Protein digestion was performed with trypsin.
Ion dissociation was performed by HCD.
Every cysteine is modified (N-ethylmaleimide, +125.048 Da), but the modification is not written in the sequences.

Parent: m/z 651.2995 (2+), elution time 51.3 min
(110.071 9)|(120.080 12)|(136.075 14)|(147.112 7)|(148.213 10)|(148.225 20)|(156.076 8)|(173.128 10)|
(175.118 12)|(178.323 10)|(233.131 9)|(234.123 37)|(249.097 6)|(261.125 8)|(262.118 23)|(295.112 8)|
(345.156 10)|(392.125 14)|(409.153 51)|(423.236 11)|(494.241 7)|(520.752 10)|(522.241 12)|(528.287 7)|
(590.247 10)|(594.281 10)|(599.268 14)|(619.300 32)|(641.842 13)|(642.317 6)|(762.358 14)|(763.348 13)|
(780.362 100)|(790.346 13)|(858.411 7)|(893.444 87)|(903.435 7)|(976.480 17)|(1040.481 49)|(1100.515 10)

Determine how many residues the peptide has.
Length: 11 residues.

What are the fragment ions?
175.118: y1
423.236: y3
780.362: y7
893.444: y8
1040.481: y9
520.752: y9(2+)
594.281: y10(2+)
262.118: b2
409.153: b3
522.241: b4
762.358: y7-H2O
763.348: y7-NH3
976.480: y9-CH4SO
345.156: b3-CH4SO
392.125: b3-NH3
234.123: a2
494.241: a4
619.300: p-CH4SO(2+)
233.131: int M[Oxidation]I-CO
261.125: int M[Oxidation]I
295.112: int FM[Oxidation]
120.080: F immonium

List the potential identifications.
NFM[Oxidation]IQGGDFTR
Probability correct: 99%

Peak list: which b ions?
b2, b3 and b4.

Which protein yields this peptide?
Peptidyl-prolyl cis-trans isomerase B (CPR2, Q6C4W6, Yarrowia lipolytica), residues 87 to 97; the same sequence is also encoded elsewhere (other genes: 4).